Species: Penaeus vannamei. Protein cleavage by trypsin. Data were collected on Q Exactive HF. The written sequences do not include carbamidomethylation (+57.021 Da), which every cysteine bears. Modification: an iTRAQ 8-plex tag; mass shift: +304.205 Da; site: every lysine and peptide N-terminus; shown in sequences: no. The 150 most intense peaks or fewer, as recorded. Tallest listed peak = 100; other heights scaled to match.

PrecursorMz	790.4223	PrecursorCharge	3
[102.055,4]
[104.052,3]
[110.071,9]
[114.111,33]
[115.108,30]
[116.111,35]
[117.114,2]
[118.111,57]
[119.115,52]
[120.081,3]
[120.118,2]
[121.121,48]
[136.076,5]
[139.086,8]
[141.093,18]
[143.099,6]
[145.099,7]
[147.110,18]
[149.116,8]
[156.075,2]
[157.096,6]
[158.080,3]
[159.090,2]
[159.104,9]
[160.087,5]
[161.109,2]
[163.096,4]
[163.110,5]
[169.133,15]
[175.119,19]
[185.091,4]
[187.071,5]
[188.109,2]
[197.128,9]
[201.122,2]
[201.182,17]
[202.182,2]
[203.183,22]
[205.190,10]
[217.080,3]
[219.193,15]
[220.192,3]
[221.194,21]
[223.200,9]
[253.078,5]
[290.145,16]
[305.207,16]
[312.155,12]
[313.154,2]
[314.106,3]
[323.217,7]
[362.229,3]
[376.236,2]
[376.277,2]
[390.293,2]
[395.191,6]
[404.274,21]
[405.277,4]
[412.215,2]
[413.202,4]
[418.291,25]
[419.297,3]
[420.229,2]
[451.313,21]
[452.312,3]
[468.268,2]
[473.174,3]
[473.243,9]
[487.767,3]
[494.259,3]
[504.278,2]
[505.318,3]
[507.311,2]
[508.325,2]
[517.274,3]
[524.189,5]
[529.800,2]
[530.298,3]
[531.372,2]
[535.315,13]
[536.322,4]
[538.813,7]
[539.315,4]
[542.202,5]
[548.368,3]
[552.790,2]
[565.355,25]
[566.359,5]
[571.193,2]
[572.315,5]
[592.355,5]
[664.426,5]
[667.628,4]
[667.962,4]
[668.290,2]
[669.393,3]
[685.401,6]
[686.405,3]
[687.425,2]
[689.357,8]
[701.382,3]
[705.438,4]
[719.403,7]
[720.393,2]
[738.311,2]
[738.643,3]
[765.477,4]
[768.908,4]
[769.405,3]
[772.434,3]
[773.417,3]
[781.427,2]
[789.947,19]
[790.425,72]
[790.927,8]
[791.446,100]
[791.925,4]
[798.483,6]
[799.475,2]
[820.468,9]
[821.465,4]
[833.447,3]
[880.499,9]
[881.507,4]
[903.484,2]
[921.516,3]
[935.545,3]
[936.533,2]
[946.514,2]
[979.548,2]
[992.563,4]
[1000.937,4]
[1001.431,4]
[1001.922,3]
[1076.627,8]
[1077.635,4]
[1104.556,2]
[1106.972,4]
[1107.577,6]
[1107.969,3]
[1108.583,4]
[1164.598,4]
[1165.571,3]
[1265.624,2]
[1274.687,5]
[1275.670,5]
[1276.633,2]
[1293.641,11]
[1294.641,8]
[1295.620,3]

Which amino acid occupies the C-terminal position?
Lysine, i.e. K.

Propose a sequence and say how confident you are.
1. LSSLDTADGEPVDTVNK - confident, 99%

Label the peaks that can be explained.
immonium E 102.06
reporter 114.11
reporter 115.11
reporter 116.11
reporter 117.11
reporter 118.11
reporter 119.12
reporter 120.12
reporter 121.12
PVD internal 312.16
a(1) 390.29
PVDT internal 413.20
b(1) 418.29
b(1) isotope 419.30
y(1) 451.31
y(1) isotope 452.31
b(2) 505.32
y(7)-H2O++ 529.80
y(7)-NH3++ 530.30
y(7)++ 538.81
y(7)++ isotope 539.32
y(2) 565.36
y(2) isotope 566.36
b(3) 592.36
y(3) 664.43
b(4)-H2O 687.43
y(10)++ 689.36
b(4) 705.44
y(4) 765.48
prec+++ 790.43
b(5) 820.47
b(5) isotope 821.47
y(5) 880.50
y(5) isotope 881.51
b(6) 921.52
b(7) 992.56
y(7) 1076.63
y(7) isotope 1077.64
b(8) 1107.58
b(8) isotope 1108.58
b(9) 1164.60
b(10) 1293.64
b(10) isotope 1294.64

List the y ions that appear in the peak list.
y1, y2, y3, y4, y5, y7 and y10.